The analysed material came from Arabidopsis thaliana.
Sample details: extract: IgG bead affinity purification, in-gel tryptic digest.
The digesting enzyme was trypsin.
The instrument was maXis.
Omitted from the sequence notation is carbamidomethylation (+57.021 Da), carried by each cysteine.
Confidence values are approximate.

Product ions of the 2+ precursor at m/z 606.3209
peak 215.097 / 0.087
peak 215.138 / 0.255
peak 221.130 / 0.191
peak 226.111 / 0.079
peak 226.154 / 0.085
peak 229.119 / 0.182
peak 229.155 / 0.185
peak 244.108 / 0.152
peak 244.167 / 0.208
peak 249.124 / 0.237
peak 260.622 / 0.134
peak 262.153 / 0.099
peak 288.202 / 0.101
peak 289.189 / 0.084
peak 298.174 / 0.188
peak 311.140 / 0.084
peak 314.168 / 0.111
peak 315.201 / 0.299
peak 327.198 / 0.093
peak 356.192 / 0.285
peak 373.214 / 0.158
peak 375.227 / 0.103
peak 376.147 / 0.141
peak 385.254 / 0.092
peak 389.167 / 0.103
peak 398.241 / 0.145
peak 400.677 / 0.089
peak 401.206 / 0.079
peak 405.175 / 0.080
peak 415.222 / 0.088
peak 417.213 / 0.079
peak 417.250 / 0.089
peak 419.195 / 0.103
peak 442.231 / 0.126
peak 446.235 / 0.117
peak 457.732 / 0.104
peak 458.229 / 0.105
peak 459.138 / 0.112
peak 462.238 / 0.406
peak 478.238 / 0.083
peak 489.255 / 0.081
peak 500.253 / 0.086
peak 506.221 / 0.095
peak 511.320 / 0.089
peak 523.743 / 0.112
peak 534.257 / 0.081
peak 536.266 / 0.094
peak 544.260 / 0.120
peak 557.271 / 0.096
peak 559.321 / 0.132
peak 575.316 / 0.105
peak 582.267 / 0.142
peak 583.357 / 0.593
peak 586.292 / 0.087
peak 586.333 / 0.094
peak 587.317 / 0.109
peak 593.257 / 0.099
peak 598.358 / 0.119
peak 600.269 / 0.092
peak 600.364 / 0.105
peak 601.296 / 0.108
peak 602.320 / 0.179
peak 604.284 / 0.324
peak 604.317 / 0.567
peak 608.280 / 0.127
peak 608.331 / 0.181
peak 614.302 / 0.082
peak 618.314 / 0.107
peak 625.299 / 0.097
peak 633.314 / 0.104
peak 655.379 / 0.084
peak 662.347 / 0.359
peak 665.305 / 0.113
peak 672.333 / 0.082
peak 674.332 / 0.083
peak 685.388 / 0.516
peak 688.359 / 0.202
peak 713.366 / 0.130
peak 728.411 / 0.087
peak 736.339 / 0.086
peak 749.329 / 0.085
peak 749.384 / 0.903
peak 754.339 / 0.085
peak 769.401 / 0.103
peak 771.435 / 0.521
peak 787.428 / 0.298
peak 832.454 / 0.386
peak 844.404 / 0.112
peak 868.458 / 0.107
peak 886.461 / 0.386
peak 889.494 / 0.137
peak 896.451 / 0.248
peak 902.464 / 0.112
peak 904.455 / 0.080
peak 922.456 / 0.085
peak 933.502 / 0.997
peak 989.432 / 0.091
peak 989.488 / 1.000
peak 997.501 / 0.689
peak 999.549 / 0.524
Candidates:
- TITFSSLM[Oxidation]APK (prob. 0.99)
Elemental formula: C54H90N12O17S
Share of listed intensity explained: 32%
Bonds covered: 8 of 10
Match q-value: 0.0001
Precursor neutral mass: 1210.627 Da
Marked peaks:
* 215.138 = b2
* 226.154 = y2-H2O
* 244.167 = y2
* 298.174 = b3-H2O
* 315.201 = y3
* 398.241 = y4-CH4SO
* 462.238 = y4
* 511.320 = y5-CH4SO
* 575.316 = y5
* 662.347 = y6
* 685.388 = y7-CH4SO
* 749.384 = y7
* 832.454 = y8-CH4SO
* 896.451 = y8
* 933.502 = y9-CH4SO
* 997.501 = y9